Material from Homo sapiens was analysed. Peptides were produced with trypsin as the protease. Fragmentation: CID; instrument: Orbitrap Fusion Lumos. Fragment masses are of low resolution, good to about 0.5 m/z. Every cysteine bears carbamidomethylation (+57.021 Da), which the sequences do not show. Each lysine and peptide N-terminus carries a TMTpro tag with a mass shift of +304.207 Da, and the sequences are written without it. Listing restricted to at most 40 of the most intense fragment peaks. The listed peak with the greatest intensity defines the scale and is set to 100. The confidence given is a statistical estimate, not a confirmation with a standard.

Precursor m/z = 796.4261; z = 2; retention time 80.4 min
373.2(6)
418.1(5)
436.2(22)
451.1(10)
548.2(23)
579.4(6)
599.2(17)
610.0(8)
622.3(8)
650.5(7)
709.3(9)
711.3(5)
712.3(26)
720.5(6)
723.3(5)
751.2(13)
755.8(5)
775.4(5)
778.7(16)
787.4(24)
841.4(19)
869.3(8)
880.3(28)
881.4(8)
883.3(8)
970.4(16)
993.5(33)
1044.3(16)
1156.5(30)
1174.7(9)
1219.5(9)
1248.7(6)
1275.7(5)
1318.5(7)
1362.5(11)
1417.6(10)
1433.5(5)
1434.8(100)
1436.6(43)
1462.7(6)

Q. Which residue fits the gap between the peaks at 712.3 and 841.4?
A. The gap equals 129.1 and corresponds to glutamate (E), which has a residue mass of 129.0.

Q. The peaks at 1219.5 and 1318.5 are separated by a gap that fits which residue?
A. The gap comes to 99.0. The residue that fits is valine (V), residue mass 99.1.

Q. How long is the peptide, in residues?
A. Residues: 10.

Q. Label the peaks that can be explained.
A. 373.2 = y3 +VVR, 599.2 = y5 +PE, 712.3 = y6 +L, 841.4 = y7 +E, 970.4 = y8 +E, 1156.5 = y9 +W, 436.2 = b1 +M, 622.3 = b2 +W, 751.2 = b3 +E, 880.3 = b4 +E, 993.5 = b5 +L, 1219.5 = b7 +PE, 1318.5 = b8 +V, 1417.6 = b9 +V, 723.3 = a3, 787.4 = parent-H2O++, 881.4 = b4 iso1

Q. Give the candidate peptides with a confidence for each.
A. MWEELPEVVR (99%)

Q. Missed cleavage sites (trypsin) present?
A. It has none.

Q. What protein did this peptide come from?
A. D-beta-hydroxybutyrate dehydrogenase, mitochondrial (BDH1, Q02338), residues 260 to 269.

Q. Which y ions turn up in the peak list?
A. y3, y5, y6, y7, y8 and y9.

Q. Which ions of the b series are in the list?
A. b1, b2, b3, b4, b5, b7, b8 and b9.